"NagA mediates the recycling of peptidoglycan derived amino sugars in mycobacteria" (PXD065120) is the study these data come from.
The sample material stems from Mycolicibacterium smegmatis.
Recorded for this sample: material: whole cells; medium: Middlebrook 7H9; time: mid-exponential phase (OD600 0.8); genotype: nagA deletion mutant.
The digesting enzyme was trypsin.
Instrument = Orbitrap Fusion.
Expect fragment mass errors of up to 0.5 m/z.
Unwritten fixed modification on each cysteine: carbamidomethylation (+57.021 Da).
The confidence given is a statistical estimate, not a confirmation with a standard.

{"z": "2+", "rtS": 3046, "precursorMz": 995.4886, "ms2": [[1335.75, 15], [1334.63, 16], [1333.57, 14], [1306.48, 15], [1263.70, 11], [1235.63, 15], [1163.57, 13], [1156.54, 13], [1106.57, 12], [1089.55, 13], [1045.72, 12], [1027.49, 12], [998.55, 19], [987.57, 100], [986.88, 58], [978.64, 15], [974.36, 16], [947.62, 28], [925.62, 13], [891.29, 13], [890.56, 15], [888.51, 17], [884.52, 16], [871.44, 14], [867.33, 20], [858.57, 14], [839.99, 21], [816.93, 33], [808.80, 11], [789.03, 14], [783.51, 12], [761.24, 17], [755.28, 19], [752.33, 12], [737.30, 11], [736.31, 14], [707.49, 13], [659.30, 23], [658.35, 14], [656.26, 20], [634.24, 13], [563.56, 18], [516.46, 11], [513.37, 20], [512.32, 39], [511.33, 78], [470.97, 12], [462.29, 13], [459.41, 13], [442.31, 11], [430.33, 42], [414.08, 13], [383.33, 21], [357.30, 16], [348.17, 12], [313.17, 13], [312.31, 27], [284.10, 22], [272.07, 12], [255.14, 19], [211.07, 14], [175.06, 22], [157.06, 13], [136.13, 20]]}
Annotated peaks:
  175.06 y1 +R
  272.07 y2 +P
  430.33 y4 +TG
  658.35 y6 +VE
  1106.57 y10
  1235.63 y11 +E
  1334.63 y12 +V
  656.26 b6
  755.28 b7 +V
  884.52 b8 +E
  157.06 y1-H2O
  255.14 y2-NH3
  211.07 b2-NH3
  867.33 b8-NH3
  136.13 Imm-Y
  1335.75 y12 isotope
Peptide candidates: {"RAAPMEVEYVGEVETGPR": "90%"}
Elemental formula: C85H136N24O29S
Calculated monoisotopic mass: 1988.9626 Da
Share of listed intensity explained: 23%
Cleavages seen: 7 of 17
Order not shown by the fragments: R1-E6, Y9-E12, V13-E14, T15-G16